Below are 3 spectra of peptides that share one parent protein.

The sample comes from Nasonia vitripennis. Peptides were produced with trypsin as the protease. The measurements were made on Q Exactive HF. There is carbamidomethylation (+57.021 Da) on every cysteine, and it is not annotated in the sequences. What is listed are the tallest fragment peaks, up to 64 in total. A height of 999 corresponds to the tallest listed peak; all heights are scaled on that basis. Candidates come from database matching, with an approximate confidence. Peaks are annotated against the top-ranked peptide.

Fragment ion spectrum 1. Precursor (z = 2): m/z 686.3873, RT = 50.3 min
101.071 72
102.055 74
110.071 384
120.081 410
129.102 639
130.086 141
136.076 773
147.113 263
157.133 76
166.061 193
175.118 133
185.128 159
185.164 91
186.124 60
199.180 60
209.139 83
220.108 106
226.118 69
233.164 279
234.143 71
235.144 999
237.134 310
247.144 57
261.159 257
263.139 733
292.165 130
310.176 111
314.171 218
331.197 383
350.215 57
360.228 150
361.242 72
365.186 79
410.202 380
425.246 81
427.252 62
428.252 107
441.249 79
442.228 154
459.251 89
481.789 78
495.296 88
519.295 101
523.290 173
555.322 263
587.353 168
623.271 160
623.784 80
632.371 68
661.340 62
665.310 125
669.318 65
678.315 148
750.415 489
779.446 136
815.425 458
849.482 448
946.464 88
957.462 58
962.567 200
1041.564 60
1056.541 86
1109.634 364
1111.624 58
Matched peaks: y1 +K (147.113) | y2 +S (234.143) | y3 +P (331.197) | y4 +Q (459.251) | y5 +K (587.353) | y6 +Y (750.415) | y7 +V (849.482) | y7 2+ (425.246) | y8 +L (962.567) | y8 2+ (481.789) | y9 +F (1109.634) | y9 2+ (555.322) | b2 +YV (263.139) | b3 +F (410.202) | b4 +L (523.290) | b8 (1041.564) | y1-H2O (129.102) | y1-NH3 (130.086) | y3-NH3 (314.171) | y4-H2O (441.249) | y4-NH3 (442.228) | a2 (235.144) | a4 (495.296) | QP internal (226.118) | FL-CO internal (233.164) | VF internal (247.144) | FL internal (261.159) | YK internal (292.165) | VFL internal (360.228) | VYKQ internal (519.295) | imm(Q) (101.071) | imm(F) (120.081) | imm(Y) (136.076)
Peptide matches:
* YVFLVYKQPSK - confident, 99%

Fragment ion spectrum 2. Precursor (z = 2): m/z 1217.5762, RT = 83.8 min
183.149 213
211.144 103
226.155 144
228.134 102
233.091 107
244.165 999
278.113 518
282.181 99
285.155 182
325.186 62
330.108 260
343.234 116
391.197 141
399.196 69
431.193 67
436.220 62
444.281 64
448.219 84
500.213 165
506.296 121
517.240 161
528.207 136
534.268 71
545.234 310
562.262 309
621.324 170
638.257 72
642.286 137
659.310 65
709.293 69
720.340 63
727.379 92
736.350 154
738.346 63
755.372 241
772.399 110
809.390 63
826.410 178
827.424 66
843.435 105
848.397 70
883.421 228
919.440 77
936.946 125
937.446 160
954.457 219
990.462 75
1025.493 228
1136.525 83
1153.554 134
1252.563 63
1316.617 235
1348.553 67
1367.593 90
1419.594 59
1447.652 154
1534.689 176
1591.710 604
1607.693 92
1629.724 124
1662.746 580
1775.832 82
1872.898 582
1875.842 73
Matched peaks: y2 +PK (244.165) | y3 +V (343.234) | y4 +Y (506.296) | y5 +D (621.324) | y6 +D (736.350) | y7 +F (883.421) | y8 +A (954.457) | y9 +A (1025.493) | y10 +Q (1153.554) | y11 +Y (1316.617) | y12 +M (1447.652) | y13 +S (1534.689) | y14 +G (1591.710) | y15 +A (1662.746) | y16 +I (1775.832) | y17 +P (1872.898) | y17 2+ (936.946) | b2 +YN (278.113) | b3 +L (391.197) | b4 +G (448.219) | b5 +N (562.262) | b6 +P (659.310) | b7 +I (772.399) | b8 +A (843.435) | y2-H2O (226.155) | y10-NH3 (1136.525) | b4-NH3 (431.193) | b5-NH3 (545.234) | b6-NH3 (642.286) | b7-NH3 (755.372) | b8-NH3 (826.410) | a5 (534.268) | PI-CO internal (183.149) | PI internal (211.144) | NL internal (228.134) | PIA internal (282.181) | NLG internal (285.155) | NPI internal (325.186) | NLGN internal (399.196) | y17 2+ M+1 (937.446)
Peptide matches:
* YNLGNPIAGSMYQAAFDDYVPK - confident, 99%

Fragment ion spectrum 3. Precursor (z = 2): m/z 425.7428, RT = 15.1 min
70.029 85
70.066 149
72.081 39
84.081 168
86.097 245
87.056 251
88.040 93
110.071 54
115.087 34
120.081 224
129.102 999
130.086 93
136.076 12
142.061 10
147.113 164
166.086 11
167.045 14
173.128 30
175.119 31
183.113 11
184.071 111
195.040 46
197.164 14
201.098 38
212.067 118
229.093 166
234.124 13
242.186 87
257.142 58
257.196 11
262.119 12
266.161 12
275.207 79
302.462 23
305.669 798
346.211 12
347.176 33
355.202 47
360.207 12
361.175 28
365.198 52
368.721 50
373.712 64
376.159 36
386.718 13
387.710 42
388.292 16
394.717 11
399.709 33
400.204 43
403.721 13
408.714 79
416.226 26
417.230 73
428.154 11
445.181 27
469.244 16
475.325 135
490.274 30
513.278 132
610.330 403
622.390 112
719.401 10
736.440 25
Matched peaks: y1 +K (147.113) | y2 +K (275.207) | y3 +I (388.292) | y4 +S (475.325) | y5 +F (622.390) | y6 +N (736.440) | y6 2+ (368.721) | b2 +NN (229.093) | b3 +F (376.159) | y1-H2O (129.102) | y1-NH3 (130.086) | y2-H2O (257.196) | y6-NH3 (719.401) | y6-NH3 2+ (360.207) | b2-NH3 (212.067) | b4-H2O (445.181) | a1 (87.056) | a2 (201.098) | prec-NH3 2+ (417.230) | imm(K-NH3) (84.081) | imm(L/I) (86.097) | imm(F) (120.081)
Peptide matches:
* NNFSIKK - confident, 99%

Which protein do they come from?
Uncharacterized protein (100117585, A0A7M7G3Y8).

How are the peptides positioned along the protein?
YVFLVYKQPSK (143-153), NNFSIKK (170-176), YNLGNPIAGSMYQAAFDDYVPK (181-202).

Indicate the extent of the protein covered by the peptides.
They cover 19% of the protein, 40 of its 209 residues.